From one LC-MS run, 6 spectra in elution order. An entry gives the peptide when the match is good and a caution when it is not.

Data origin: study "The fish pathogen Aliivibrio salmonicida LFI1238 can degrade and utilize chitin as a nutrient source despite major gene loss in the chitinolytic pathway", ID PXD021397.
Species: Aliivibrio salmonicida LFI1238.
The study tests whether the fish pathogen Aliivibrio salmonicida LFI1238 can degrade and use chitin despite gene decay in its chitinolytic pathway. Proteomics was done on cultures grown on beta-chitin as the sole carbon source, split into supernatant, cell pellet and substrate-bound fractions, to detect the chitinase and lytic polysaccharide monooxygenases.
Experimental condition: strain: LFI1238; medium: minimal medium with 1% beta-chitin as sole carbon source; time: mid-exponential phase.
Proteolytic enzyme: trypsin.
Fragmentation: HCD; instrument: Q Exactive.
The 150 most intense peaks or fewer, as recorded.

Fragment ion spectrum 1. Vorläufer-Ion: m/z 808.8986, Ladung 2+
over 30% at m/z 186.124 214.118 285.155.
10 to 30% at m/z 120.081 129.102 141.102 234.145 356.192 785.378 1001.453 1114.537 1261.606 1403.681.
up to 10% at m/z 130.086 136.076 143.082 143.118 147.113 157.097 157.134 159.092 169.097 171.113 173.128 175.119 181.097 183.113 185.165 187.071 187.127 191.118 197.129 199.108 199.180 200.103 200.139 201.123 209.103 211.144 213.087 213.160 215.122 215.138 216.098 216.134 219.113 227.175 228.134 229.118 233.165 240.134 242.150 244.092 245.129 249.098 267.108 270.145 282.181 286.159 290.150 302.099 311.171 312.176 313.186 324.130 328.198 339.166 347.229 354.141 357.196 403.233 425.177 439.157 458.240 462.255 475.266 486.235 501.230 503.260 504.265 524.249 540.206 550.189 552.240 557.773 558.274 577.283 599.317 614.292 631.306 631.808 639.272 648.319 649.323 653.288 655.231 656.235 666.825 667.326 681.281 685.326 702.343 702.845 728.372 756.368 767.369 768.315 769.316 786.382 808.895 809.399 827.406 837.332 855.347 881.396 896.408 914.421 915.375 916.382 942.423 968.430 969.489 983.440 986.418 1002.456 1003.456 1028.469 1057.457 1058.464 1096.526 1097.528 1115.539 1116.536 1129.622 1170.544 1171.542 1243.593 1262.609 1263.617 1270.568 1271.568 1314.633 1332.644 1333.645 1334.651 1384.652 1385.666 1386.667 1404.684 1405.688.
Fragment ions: a2 at 186.124, b3 at 285.155, b2 at 214.118, b4 at 356.192, y9 at 1001.453, y1-H2O at 129.102, y2 at 234.145, y10 at 1114.537, y7 at 785.378, y13 at 1403.681, y11 at 1261.606, Imm-F at 120.081, y9 iso1 at 1002.456, y13 iso1 at 1404.684, y1 at 147.113, y6 at 648.319, y10 iso1 at 1115.539, y11 iso1 at 1262.609, y3 at 347.229, y12 at 1332.644, a2 iso1 at 187.127, y4 at 462.255, b5 at 503.260, y1-NH3 at 130.086, int. AAF at 290.150, b3 iso1 at 286.159, y12 iso1 at 1333.645, y5 at 577.283, y8 at 914.421, int. HADD at 439.157, y13++ iso1 at 702.845, y7 iso1 at 786.382, y13++ at 702.343, int. LS at 201.123, parent++ iso1 at 809.399, b2 iso1 at 215.122, b4 iso1 at 357.196, y12++ at 666.825, y11++ at 631.306, y2-H2O at 216.134, parent++ at 808.895, int. HA at 209.103, int. VA at 171.113, int. LS-CO at 173.128, b12 at 1270.568, y9-H2O at 983.440, int. SEH at 354.141, a5 at 475.266, int. AF at 219.113, y13 iso2 at 1405.688, y6 iso1 at 649.323, y12++ iso1 at 667.326, y13-H2O at 1385.666, int. HAD at 324.130, y10++ at 557.773, y7-H2O at 767.369, y9++ at 501.230, int. AF-CO at 191.118, y8-H2O at 896.408, int. VAA at 242.150, y10-H2O at 1096.526, b12 iso1 at 1271.568, a4 at 328.198, int. ADD at 302.099, y11 iso2 at 1263.617, y11-H2O at 1243.593, y10 iso2 at 1116.536, y13-H2O iso1 at 1386.667, b5 iso1 at 504.265, int. EH-H2O at 249.098, int. EH at 267.108, int. SEHA at 425.177, int. AA at 143.082, int. VA-CO at 143.118, y10++ iso1 at 558.274, y11++ iso1 at 631.808, int. AAFL at 403.233, y10-H2O iso1 at 1097.528, int. AD at 187.071, int. LS-H2O at 183.113, y12 iso2 at 1334.651, int. DL at 229.118, y12-H2O at 1314.633, y9 iso2 at 1003.456
Putative IDs: {"(cam)-GVAAFLSEHADDLSK": 0.65, "other": 0.35}
Precursor neutral mass: 1615.783 Da

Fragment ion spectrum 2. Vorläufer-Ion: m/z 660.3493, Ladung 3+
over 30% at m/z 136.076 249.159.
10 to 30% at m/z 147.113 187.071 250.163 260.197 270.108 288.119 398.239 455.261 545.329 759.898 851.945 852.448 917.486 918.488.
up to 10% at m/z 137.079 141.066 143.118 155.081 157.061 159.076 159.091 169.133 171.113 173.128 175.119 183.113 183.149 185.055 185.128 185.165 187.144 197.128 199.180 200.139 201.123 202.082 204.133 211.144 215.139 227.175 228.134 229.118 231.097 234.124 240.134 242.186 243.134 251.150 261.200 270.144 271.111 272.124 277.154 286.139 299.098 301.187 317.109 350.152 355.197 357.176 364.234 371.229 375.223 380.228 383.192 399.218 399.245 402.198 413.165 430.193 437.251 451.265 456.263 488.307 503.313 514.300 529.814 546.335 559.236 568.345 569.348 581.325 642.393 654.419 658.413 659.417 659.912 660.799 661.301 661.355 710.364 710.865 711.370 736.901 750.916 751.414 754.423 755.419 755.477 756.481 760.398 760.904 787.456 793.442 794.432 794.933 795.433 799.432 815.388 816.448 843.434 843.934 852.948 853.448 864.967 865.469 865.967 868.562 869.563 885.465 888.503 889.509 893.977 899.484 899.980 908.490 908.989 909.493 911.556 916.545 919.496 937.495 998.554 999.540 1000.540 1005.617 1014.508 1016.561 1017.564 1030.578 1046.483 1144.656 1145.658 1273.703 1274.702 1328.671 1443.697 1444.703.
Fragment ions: Imm-Y at 136.076, a2 at 249.159, y2 at 260.197, y15++ iso1 at 852.448, y15++ at 851.945, y1 at 147.113, y5 at 545.329, a2 iso1 at 250.163, int. N(deam)SN at 317.109, b2 at 277.154, y15++ iso2 at 852.948, y10 at 1144.656, y8 at 888.503, Imm-Y iso1 at 137.079, y6 at 658.413, int. N(deam)SN-H2O at 299.098, y9 at 1016.561, int. LN(deam)-CO at 201.123, y14++ iso1 at 794.933, y3 at 375.223, y14++ at 794.432, y10 iso1 at 1145.658, int. LE-CO at 215.139, int. GLD at 286.139, int. NL-CO at 200.139, y11 at 1273.703, y15-NH3++ at 843.434, y16++ at 908.490, y2-H2O at 242.186, y11 iso1 at 1274.702, int. LN(deam)SN at 430.193, int. SN at 202.082, int. NL at 228.134, y9-NH3 at 999.540, int. LN(deam) at 229.118, y7 at 787.456, y9 iso1 at 1017.564, y16++ iso1 at 908.989, int. LG-CO at 143.118, int. LG at 171.113, y16++ iso2 at 909.493, y2 iso1 at 261.200, y5 iso1 at 546.335, y8 iso1 at 889.509, y6 iso1 at 659.417, y15-NH3++ iso1 at 843.934, y9-H2O at 998.554, int. LE at 243.134, y14++ iso2 at 795.433, y16-H2O++ at 899.484, y4 at 488.307, y16-H2O++ iso1 at 899.980, y15++ iso3 at 853.448, y9-NH3 iso1 at 1000.540, y13++ at 750.916, int. NLE at 357.176, int. LEK at 371.229, y13++ iso1 at 751.414, int. TE at 231.097
Putative IDs: {"YLN(deam)SNLEKQTELGLDLK": 0.90}
Precursor mass error: +0.1 ppm
Cleavages seen: 15 of 16
Species: Aliivibrio salmonicida
Precursor neutral mass: 1978.026 Da

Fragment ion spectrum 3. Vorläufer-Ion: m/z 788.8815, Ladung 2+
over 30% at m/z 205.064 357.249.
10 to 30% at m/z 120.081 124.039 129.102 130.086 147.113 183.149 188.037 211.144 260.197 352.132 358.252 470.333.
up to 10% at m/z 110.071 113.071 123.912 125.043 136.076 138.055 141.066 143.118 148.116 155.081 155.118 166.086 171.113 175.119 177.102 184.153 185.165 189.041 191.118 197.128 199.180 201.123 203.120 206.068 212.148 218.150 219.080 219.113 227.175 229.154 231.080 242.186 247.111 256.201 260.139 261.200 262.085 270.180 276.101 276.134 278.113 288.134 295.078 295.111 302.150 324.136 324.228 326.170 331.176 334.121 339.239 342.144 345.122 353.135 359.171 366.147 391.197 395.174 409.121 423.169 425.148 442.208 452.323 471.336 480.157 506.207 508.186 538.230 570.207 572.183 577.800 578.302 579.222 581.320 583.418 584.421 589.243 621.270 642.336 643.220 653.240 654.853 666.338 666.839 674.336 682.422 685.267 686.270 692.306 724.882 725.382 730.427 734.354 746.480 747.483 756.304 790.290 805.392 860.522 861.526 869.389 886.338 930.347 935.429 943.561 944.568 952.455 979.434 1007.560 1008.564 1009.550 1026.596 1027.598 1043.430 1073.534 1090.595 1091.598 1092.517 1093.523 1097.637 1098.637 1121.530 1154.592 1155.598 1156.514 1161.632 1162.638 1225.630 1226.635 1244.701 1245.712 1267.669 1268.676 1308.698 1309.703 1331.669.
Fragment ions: y3 at 357.249, b2 at 205.064, y1 at 147.113, int. LP-CO at 183.149, int. LP at 211.144, y4 at 470.333, b3 at 352.132, y3 iso1 at 358.252, y2 at 260.197, Imm-F at 120.081, y1-H2O at 129.102, y1-NH3 at 130.086, b3-CH4SO at 288.134, Imm-Y at 136.076, b2-CH4SO at 141.066, y5 at 583.418, y7 at 860.522, y4 iso1 at 471.336, b4 at 423.169, y3-H2O at 339.239, y9 at 1154.592, int. M(ox)FA at 366.147, a3 at 324.136, y6 at 746.480, y2-H2O at 242.186, int. MM(diox)NY at 572.183, int. FA-CO at 191.118, b3 iso1 at 353.135, int. FA at 219.113, int. NYL at 391.197, int. MM(diox) at 295.078, b2 iso1 at 206.068, a4 at 395.174, y10 at 1225.630, y7 iso1 at 861.526, int. LP-CO iso1 at 184.153, b4-CH4SO at 359.171, int. LP iso1 at 212.148, y9++ at 577.800, y4-H2O at 452.323, y9++ iso1 at 578.302, y9 iso1 at 1155.598, y1 iso1 at 148.116, y10 iso1 at 1226.635, b9-CH4SO at 1043.430, b3-H2O at 334.121, y6 iso1 at 747.483, int. MM(diox)N at 409.121, int. AMM(diox)N at 480.157, int. LLP at 324.228, b6-CH4SO at 653.240, int. LL at 227.175, int. M(ox)F at 295.111, b10-CH4SO at 1156.514, y2 iso1 at 261.200, b8-CH4SO at 930.347, int. LL-CO at 199.180, int. NY at 278.113, y5 iso1 at 584.421
Putative IDs: {"GM(ox)FAMM(diox)NYLLPLK": 0.60, "GM(ox)FAM(diox)MNYLLPLK": 0.30}
Same sequence; the site is what is uncertain.
Species: Aliivibrio salmonicida
Precursor neutral mass: 1575.748 Da

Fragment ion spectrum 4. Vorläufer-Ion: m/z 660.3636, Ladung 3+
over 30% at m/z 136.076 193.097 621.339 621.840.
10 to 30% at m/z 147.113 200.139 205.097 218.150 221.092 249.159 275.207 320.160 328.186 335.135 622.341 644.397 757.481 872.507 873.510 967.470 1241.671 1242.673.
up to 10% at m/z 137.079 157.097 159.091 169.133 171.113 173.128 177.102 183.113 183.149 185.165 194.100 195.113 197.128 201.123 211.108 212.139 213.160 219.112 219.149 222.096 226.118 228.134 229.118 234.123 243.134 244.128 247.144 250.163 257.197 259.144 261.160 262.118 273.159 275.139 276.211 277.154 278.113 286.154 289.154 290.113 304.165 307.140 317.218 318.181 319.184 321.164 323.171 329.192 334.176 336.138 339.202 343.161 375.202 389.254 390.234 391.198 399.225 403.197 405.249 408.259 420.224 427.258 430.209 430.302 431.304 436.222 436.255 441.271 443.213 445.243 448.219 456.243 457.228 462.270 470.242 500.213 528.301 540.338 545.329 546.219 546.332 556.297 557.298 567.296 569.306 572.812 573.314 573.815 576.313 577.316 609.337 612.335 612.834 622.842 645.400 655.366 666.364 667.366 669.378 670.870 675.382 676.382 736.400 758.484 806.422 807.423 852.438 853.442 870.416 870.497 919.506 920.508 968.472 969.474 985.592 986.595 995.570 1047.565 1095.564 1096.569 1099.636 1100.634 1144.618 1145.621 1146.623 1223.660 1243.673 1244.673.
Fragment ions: Imm-Y at 136.076, y10++ at 621.339, y10++ iso1 at 621.840, b3 at 320.160, y10 at 1241.671, y10++ iso2 at 622.341, y10 iso1 at 1242.673, y2 at 275.207, y1 at 147.113, Imm-Y iso1 at 137.079, y9 at 1144.618, y10 iso2 at 1243.673, y9 iso1 at 1145.621, int. IGF at 318.181, y9++ at 572.812, int. PPQ at 323.171, int. PPQIMV at 666.364, y9++ iso1 at 573.314, y4 at 576.313, int. PPQI at 436.255, y10++ iso3 at 622.842, b3 iso1 at 321.164, y7 at 919.506, b2 at 157.097, y6 at 806.422, int. PPQIM at 567.296, int. GFV at 304.165, int. PQI at 339.202, y10-H2O++ iso1 at 612.834, y9 iso2 at 1146.623, y3 at 390.234, int. PPQIMV iso1 at 667.366, y10 iso3 at 1244.673, y10-H2O++ at 612.335, y9++ iso2 at 573.815, y5 at 675.382, y7 iso1 at 920.508, y6 iso1 at 807.423, int. GYI at 334.176, int. GYIG at 391.198, y2 iso1 at 276.211, y8 at 1047.565, Imm-W at 159.091, int. IGF iso1 at 319.184, int. WDK at 430.209, y4 iso1 at 577.316, y2-H2O at 257.197, y10-H2O at 1223.660, int. PQIM at 470.242, b7 at 736.400, y5 iso1 at 676.382, y11++ at 670.870
Putative IDs: {"VGYIGFVPPQIMVWDKK with an M+2 precursor": 0.99}
Cleavages seen: 13 of 16
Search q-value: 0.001
Species: Aliivibrio salmonicida
Precursor neutral mass: 1978.069 Da (M+2 peak)

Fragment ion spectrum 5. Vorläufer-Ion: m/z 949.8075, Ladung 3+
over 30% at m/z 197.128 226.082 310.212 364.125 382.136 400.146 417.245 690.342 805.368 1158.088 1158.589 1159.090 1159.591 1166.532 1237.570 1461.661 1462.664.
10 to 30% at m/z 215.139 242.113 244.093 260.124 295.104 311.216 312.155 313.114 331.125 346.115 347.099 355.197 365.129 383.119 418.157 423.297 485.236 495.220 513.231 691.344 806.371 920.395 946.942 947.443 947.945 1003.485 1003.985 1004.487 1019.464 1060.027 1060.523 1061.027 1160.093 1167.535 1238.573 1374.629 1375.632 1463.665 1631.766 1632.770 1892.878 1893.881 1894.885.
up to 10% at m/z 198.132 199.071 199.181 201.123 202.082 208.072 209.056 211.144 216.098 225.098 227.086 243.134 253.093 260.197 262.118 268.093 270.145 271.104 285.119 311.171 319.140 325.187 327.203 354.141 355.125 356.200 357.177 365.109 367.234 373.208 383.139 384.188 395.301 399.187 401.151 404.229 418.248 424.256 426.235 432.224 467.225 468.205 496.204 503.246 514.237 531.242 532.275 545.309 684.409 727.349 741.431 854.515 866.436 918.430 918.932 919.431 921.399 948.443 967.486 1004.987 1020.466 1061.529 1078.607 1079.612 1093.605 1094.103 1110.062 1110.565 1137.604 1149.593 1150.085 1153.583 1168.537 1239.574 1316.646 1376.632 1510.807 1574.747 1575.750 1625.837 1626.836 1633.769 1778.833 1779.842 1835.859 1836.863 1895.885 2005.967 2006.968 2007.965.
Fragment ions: y22++ iso1 at 1158.589, y22++ iso2 at 1159.090, y22++ at 1158.088, int. PV at 197.128, int. IPV at 310.212, b4-H2O at 400.146, b2-H2O at 226.082, y3 at 417.245, y6 at 690.342, y22++ iso3 at 1159.591, y13 at 1461.661, y11 at 1237.570, y13 iso1 at 1462.664, y10 at 1166.532, y7 at 805.368, b2 at 244.093, b3-H2O at 313.114, y19++ iso1 at 1003.985, y19++ at 1003.485, y18++ iso1 at 947.443, y18++ at 946.942, y18 iso1 at 1893.881, y20++ iso1 at 1060.523, y11 iso1 at 1238.573, y18 at 1892.878, b5-H2O at 513.231, y12 at 1374.629, y10 iso1 at 1167.535, y8 at 920.395, y19++ iso2 at 1004.487, y9 at 1019.464, y15 at 1631.766, y6 iso1 at 691.344, y15 iso1 at 1632.770, y12 iso1 at 1375.632, y18 iso2 at 1894.885, y18++ iso2 at 947.945, y20++ at 1060.027, y20++ iso2 at 1061.027, y13 iso2 at 1463.665, b4 at 418.157, y7 iso1 at 806.371, int. IPV iso1 at 311.216, b3 at 331.125, int. IPVI at 423.297, int. LE-CO at 215.139, b4-H2O iso1 at 401.151, y8 iso1 at 921.399, y19 iso1 at 2006.968, y3 iso1 at 418.248, y15 iso2 at 1633.769, y9 iso1 at 1020.466, y11 iso2 at 1239.574, y10 iso2 at 1168.537, int. NS at 202.082, y17++ at 918.430, y17 iso1 at 1836.863, a5 at 503.246, y17 at 1835.859, y19++ iso3 at 1004.987, int. LE at 243.134, int. PV iso1 at 198.132, y19 at 2005.967, y12 iso2 at 1376.632, y18 iso3 at 1895.885, y17++ iso1 at 918.932, int. SI at 201.123, int. IP at 211.144, y19 iso2 at 2007.965, a2 at 216.098, y18++ iso3 at 948.443, int. SH at 225.098, y16 iso1 at 1779.842, b2-H2O iso1 at 227.086, y4 at 532.275, b5-H2O iso1 at 514.237, int. GGFG at 319.140, y14 at 1574.747, y20++ iso3 at 1061.529, y14 iso1 at 1575.750, b5 at 531.242, int. GGF at 262.118, y17++ iso2 at 919.431, y16 at 1778.833
Putative IDs: {"ENSSIPVIIGGFGISHAFVDDSADLER with an M+2 precursor": 0.99}
Cleavages seen: 21 of 26
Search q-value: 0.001
Species: Aliivibrio salmonicida
Precursor neutral mass: 2846.401 Da (M+2 peak)

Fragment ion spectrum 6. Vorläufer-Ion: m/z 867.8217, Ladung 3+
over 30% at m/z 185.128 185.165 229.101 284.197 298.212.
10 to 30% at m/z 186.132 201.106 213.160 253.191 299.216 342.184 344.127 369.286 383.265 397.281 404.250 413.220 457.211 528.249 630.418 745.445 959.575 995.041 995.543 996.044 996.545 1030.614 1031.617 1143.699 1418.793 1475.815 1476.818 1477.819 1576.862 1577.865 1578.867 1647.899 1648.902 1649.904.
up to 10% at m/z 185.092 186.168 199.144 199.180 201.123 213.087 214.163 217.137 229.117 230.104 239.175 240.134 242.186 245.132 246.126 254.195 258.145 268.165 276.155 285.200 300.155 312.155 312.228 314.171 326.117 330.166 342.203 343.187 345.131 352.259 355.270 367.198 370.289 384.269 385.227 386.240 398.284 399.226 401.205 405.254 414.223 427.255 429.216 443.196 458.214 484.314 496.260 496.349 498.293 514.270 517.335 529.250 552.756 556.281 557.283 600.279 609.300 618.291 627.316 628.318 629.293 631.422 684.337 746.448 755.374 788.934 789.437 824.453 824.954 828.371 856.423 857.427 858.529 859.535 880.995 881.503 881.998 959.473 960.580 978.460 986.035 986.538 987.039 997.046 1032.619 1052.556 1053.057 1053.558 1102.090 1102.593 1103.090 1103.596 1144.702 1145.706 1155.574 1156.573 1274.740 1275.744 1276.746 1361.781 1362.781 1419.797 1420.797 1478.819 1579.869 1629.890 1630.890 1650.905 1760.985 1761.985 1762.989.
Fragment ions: b2 at 185.128, b3 at 298.212, int. PM at 229.101, int. ALV at 284.197, int. LV-CO at 185.165, y19++ iso1 at 995.543, int. PML at 342.184, y15 at 1576.862, y9 at 1030.614, y15 iso1 at 1577.865, int. LV at 213.160, y19++ at 995.041, y14 at 1475.815, b4 at 397.281, int. DPM at 344.127, y16 at 1647.899, y16 iso1 at 1648.902, a4 at 369.286, y14 iso1 at 1476.818, y19++ iso2 at 996.044, int. PM-CO at 201.106, y3 at 404.250, y5 at 630.418, b3 iso1 at 299.216, y9 iso1 at 1031.617, int. ALVV at 383.265, int. DPML at 457.211, y15 iso2 at 1578.867, y10 at 1143.699, int. PMLA at 413.220, y8 at 959.575, y16 iso2 at 1649.904, y14 iso2 at 1477.819, y19++ iso3 at 996.545, b2 iso1 at 186.132, y6 at 745.445, y13 at 1418.793, y4 at 517.335, y13 iso1 at 1419.797, y10 iso1 at 1144.702, y11 at 1274.740, y2-H2O at 258.145, int. VVD at 314.171, y2 at 276.155, y8 iso1 at 960.580, int. LVV at 312.228, y7 at 858.529, y20++ iso1 at 1053.057, int. VDP at 312.155, y16 iso3 at 1650.905, y17++ at 880.995, int. DP at 213.087, y19-H2O++ iso1 at 986.538, y5 iso1 at 631.422, y11 iso1 at 1275.744, int. LVVD at 427.255, y17++ iso1 at 881.503, y12 at 1361.781, y20++ at 1052.556, int. ALV iso1 at 285.200, y17 iso1 at 1761.985, y20++ iso2 at 1053.558, b4 iso1 at 398.284, int. VDPM at 443.196, y15 iso3 at 1579.869, y17 at 1760.985, int. VV at 199.144, y19-H2O++ at 986.035, y21++ iso1 at 1102.593, int. LLK at 355.270, a4 iso1 at 370.289, y9 iso2 at 1032.619, int. LD at 229.117, y16++ iso1 at 824.954, y6 iso1 at 746.448, y21++ iso2 at 1103.090, y12 iso1 at 1362.781, y16++ at 824.453, y14 iso3 at 1478.819, y17 iso2 at 1762.989, y13 iso2 at 1420.797, int. PML iso1 at 343.187, y19-H2O++ iso2 at 987.039, y10 iso2 at 1145.706, int. TLD at 330.166, y17++ iso2 at 881.998, int. ALVV iso1 at 384.269, int. LK at 242.186, y15++ at 788.934, int. DPM iso1 at 345.131, y21++ at 1102.090, int. ML-CO at 217.137, int. LV-CO iso1 at 186.168, int. DPML iso1 at 458.214, int. LDL at 342.203, int. LD-CO at 201.123, y16-H2O at 1629.890, y21++ iso3 at 1103.596, int. ML at 245.132, y7 iso1 at 859.535, y16-H2O iso1 at 1630.890, int. LV iso1 at 214.163, int. DP-CO at 185.092, b5 at 496.349, int. PM iso1 at 230.104, y3 iso1 at 405.254, int. PMLAT at 514.270, y3-H2O at 386.240, y15++ iso1 at 789.437, int. PMLA iso1 at 414.223, y11 iso2 at 1276.746, int. ATLD at 401.205, int. LLKE at 484.314
Putative IDs: {"IALVVDPMLATGGSMIATLDLLKEK with an M+2 precursor": 0.99}
Cleavages seen: 21 of 24
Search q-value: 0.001
Species: Aliivibrio salmonicida
Precursor neutral mass: 2600.443 Da (M+2 peak)